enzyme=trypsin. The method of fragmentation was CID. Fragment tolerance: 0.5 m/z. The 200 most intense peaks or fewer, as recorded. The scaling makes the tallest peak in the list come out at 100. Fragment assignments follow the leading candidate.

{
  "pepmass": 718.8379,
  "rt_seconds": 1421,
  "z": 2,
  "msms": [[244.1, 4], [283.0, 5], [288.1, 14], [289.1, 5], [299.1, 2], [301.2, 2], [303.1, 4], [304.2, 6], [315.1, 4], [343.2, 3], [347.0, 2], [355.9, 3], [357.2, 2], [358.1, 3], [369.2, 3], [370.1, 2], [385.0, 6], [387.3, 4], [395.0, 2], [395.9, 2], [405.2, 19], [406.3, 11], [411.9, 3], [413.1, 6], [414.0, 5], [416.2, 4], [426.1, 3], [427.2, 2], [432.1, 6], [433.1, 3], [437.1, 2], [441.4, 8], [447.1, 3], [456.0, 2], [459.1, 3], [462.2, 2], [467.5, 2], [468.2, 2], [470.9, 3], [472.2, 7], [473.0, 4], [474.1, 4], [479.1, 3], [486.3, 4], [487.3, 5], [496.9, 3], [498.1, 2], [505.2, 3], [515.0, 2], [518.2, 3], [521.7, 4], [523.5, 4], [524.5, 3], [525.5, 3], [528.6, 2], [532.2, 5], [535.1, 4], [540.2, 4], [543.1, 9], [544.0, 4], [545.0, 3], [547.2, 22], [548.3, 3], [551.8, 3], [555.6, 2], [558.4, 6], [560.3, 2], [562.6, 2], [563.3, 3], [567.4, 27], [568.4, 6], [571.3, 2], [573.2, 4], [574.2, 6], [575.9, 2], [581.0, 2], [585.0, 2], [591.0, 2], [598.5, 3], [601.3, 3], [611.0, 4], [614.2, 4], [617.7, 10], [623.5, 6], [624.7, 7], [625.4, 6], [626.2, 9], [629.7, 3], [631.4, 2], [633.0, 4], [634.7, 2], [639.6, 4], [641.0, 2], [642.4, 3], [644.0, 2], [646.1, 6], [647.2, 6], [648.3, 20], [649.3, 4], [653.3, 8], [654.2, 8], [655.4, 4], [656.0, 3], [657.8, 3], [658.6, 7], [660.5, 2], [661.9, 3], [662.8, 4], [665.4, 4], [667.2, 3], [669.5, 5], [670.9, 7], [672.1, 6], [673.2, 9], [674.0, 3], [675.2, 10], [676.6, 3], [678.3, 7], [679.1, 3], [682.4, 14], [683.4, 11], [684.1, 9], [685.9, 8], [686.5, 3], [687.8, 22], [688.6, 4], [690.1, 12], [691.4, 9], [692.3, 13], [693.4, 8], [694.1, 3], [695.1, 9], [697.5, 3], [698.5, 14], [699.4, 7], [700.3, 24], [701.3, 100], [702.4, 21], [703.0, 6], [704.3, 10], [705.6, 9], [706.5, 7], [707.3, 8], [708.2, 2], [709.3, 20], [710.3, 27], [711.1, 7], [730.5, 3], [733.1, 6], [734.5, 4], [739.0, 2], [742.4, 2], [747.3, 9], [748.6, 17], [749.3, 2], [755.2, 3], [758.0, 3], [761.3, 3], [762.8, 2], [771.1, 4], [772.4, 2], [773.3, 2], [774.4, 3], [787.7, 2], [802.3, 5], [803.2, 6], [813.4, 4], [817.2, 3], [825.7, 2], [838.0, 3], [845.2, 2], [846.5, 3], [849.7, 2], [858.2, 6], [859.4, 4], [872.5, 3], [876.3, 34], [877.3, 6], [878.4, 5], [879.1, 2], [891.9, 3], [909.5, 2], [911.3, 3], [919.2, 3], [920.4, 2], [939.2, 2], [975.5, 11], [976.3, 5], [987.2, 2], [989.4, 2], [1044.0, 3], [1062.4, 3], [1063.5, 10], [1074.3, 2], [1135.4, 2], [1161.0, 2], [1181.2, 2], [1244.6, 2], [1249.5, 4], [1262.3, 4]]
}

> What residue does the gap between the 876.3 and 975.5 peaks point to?
For a gap of 99.2, the match is valine (V), with residue mass 99.1.

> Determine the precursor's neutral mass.
1435.661 Da; that is (m/z − 1.00728) times 2.

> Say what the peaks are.
* 303.1 = y2
* 547.2 = y4
* 648.3 = y5
* 747.3 = y6
* 876.3 = y7
* 975.5 = y8
* 567.4 = y10++
* 653.3 = y12++
* 462.2 = b5
* 690.1 = b7
* 543.1 = b6-H2O
* 544.0 = b6-H2O 13C
* 548.3 = y4 13C
* 649.3 = y5 13C
* 877.3 = y7 13C
* 976.3 = y8 13C

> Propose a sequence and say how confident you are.
MGDASVEVTDEKR (prob. 99%)

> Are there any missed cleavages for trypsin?
The enzyme failed to cut after K12, giving a count of 1.

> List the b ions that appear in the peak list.
b5 and b7.